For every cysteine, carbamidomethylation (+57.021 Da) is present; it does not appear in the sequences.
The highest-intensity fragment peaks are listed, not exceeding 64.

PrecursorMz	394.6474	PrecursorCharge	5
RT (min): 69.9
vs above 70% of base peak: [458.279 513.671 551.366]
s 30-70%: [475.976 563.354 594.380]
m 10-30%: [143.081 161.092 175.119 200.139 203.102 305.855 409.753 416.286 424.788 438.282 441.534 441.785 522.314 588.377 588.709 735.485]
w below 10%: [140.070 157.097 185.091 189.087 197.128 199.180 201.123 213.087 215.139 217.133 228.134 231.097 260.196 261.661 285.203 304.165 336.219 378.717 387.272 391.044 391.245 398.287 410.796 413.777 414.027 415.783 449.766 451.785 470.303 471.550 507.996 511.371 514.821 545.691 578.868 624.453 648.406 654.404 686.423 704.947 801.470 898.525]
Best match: STELLIRKLPFQRLVR
How sure: 99%
Mods: none | Chemical formula: C90H157N27O22 | Mass error: +0.5 ppm | Explained intensity: 61% | Precursor neutral mass: 1968.201 Da
Fragment matches: 175.119 is y1 | 387.272 is y3 | 336.219 is y5++ | 409.753 is y6++ | 458.279 is y7++ | 305.855 is y7+++ | 514.821 is y8++ | 578.868 is y9++ | 438.282 is y10+++ | 475.976 is y11+++ | 513.671 is y12+++ | 551.366 is y13+++ | 594.380 is y14+++ | 189.087 is b2 | 654.404 is y5-NH3 | 801.470 is y6-NH3 | 898.525 is y7-NH3 | 449.766 is y7-NH3++ | 648.406 is y10-NH3++ | 704.947 is y11-NH3++ | 161.092 is a2 | 391.044 is precursor-H2O^5 | 391.245 is precursor-NH3^5 | 203.102 is TE-CO internal | 213.087 is TE-H2O internal | 231.097 is TE internal | 285.203 is RK internal | 398.287 is IRK internal | 511.371 is LIRK internal

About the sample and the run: Source organism: Homo sapiens. Protein cleavage by trypsin. Fragmentation = HCD.